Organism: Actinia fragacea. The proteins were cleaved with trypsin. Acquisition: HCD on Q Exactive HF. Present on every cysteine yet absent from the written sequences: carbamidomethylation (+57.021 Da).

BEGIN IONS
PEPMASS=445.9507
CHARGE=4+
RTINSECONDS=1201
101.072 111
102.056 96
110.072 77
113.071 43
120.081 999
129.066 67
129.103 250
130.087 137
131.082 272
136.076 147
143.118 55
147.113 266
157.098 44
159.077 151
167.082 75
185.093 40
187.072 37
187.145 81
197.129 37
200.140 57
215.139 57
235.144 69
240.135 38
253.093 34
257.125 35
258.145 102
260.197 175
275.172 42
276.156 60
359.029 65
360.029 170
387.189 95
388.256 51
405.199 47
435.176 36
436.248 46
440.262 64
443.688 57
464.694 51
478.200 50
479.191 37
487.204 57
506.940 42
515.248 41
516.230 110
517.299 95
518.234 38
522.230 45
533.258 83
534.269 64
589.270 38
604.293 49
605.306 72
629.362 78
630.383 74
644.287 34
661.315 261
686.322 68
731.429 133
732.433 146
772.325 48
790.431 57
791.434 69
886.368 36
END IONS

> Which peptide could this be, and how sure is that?
KHDDFENSFGAQEEK, very strong

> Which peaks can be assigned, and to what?
101.072 = immonium Q | 102.056 = immonium E | 110.072 = immonium H | 120.081 = immonium F | 129.066 = int(GA) | 129.103 = y1-H2O | 130.087 = y1-NH3 | 147.113 = y1 | 253.093 = int(HD) | 257.125 = int(GAQ) | 258.145 = y2-H2O | 276.156 = y2 | 387.189 = y3-H2O | 405.199 = y3 | 435.176 = b7-NH3^2 | 443.688 = b7^2 | 478.200 = b4-H2O | 479.191 = b4-NH3 | 487.204 = b8^2 | 515.248 = y4-H2O | 516.230 = y4-NH3 | 533.258 = y4 | 604.293 = y5 | 644.287 = y6-NH3 | 661.315 = y6 | 772.325 = b6 | 886.368 = b7

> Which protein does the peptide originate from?
Spectrin alpha chain, non-erythrocytic 1-like (LOC116308157, A0A6P8J9G7, Actinia tenebrosa), residues 511 to 525.